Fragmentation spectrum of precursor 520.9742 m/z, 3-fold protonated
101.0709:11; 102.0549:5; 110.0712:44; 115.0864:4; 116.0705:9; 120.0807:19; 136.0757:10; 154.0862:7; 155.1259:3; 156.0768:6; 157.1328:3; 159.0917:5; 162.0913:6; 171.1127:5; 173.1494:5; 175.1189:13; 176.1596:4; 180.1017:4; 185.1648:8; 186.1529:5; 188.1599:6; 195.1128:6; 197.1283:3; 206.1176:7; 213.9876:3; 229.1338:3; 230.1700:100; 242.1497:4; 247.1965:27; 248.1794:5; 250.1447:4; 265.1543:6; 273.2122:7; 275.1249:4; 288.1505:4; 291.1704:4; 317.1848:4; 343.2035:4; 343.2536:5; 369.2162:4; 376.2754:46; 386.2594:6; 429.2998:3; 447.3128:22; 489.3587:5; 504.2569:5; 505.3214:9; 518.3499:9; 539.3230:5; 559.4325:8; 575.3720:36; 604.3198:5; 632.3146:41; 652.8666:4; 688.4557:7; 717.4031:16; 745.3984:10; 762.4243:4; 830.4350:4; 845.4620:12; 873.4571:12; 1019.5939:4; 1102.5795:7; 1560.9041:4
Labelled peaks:
m/z 376.2754: y1
m/z 447.3128: y2
m/z 518.3499: y3
m/z 575.3720: y4
m/z 688.4557: y5
m/z 504.2569: b4
m/z 288.1505: b5(2+)
m/z 632.3146: b6
m/z 745.3984: b7
m/z 873.4571: b8
m/z 429.2998: y2-H2O
m/z 604.3198: a6
m/z 717.4031: a7
m/z 845.4620: a8
m/z 1560.9041: p
m/z 242.1497: int. AGL
m/z 101.0709: Imm-Q
m/z 136.0757: Imm-Y
m/z 230.1700: intact tag
Plausible peptides:
1. RSPYAGLQLGAAK(+229.16) | firm
Theoretical neutral mass: 1559.8987 Da | Precursor error: +1.3 ppm | Share of listed intensity explained: 53% | Backbone bonds with an ion: 9 of 12 | Protein: Tripartite motif-containing protein 29 (TRIM29, Q14134) | Residues: 103-115

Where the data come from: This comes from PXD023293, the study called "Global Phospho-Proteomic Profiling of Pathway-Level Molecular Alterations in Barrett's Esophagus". The sample was prepared from Homo sapiens. The sample: material: esophageal biopsy; multiplexed: Barrett's esophagus, paired adjacent normal and non-Barrett's control biopsies. Digestion enzyme: trypsin. Data acquired on Q Exactive HF-X. Fragments with a clear isotope pattern were recalculated as singly charged ions.